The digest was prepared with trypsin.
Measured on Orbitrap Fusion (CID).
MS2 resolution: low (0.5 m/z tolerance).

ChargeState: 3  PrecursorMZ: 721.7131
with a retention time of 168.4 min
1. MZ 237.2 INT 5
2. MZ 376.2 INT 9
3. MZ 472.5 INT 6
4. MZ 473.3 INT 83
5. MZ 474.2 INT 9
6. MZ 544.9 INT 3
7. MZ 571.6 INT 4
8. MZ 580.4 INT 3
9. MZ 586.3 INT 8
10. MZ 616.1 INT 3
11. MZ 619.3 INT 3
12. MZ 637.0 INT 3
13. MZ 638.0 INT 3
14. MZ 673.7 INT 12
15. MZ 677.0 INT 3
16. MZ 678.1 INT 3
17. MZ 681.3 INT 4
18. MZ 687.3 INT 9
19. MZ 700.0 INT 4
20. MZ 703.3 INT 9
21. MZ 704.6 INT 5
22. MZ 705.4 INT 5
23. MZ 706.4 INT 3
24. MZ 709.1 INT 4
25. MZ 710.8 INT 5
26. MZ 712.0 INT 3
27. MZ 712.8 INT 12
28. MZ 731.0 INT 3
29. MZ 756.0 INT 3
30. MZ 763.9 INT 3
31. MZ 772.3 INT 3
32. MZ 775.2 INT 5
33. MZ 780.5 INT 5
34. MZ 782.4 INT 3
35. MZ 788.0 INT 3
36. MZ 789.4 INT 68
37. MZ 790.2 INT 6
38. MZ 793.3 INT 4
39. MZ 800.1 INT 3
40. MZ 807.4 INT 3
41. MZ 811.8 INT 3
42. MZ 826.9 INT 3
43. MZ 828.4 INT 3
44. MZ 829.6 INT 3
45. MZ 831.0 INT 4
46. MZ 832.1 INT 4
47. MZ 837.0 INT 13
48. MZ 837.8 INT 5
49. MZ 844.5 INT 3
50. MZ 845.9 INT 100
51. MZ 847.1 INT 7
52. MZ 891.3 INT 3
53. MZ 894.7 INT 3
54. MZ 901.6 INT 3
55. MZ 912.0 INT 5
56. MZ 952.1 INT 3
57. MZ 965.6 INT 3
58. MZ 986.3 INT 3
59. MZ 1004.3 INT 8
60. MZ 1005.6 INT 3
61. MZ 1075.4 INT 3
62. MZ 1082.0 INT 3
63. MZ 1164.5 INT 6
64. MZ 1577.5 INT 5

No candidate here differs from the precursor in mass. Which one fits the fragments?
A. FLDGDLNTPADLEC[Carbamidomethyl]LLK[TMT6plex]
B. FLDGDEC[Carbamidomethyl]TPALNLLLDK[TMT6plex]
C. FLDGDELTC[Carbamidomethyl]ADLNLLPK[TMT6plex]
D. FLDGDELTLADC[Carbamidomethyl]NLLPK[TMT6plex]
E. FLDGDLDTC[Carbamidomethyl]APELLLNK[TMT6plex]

D
Looking at matched b and y ions, we get 6 for A, 7 for B, 13 for C, 17 for D and 4 for E.

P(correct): 99%
Peak annotations: 376.2 is y1, 473.3 is y2, 237.2 is y2^2, 586.3 is y3, 544.9 is y7^2, 580.4 is y8^2, 637.0 is y9^2, 687.3 is y10^2, 952.1 is y15^2, 891.3 is b8, 1004.3 is b9, 1075.4 is b10, 1577.5 is b14, 789.4 is b14^2, 845.9 is b15^2, 772.3 is b7-H2O, 837.0 is b15-H2O^2, 474.2 is y2 M+1